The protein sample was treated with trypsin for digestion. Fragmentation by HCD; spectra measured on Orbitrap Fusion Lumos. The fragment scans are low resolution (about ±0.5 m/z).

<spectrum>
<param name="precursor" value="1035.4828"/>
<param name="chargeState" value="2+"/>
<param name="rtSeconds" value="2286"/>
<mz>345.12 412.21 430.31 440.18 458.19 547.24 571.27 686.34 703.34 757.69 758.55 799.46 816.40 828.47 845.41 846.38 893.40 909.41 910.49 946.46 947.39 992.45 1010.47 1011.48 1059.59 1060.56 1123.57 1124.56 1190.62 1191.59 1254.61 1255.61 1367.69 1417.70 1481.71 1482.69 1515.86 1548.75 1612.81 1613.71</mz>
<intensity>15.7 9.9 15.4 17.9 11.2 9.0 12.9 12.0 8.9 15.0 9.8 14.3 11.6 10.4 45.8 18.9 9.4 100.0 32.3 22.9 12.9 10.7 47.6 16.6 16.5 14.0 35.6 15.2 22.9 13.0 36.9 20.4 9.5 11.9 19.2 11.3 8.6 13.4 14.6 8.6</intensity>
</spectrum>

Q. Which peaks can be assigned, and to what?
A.
y8 909.41
y9 +T 1010.47
y10 +L 1123.57
y11 +M 1254.61
y12 +L 1367.69
y13 +N 1481.71
y14 +M 1612.81
b4 345.12
b5 +L 458.19
b7 +MN 703.34
b8 +L 816.40
b10 +ML 1060.56
b5-H2O 440.18
b6-H2O 571.27
b7-NH3 686.34
b8-NH3 799.46
a5 430.31
y9-H2O or y18(2+) 992.45
y8 13C 910.49
y9 13C 1011.48
y10 13C 1124.56
y11 13C 1255.61
y13 13C 1482.69
y14 13C 1613.71

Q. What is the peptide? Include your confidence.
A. SEAGLMNLMLTPSM[+15.9949]NTSEK, almost certain, 99%

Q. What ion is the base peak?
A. Peak m/z 909.41 -> y8: the last 8 residues (PSMNTSEK), charge 1+.

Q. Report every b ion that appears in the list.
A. b4, b5, b7, b8 and b10.

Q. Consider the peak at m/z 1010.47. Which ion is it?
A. The peak at m/z 1010.47 is y9: the last 9 residues (TPSMNTSEK), charge 1+.

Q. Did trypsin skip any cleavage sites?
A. Zero.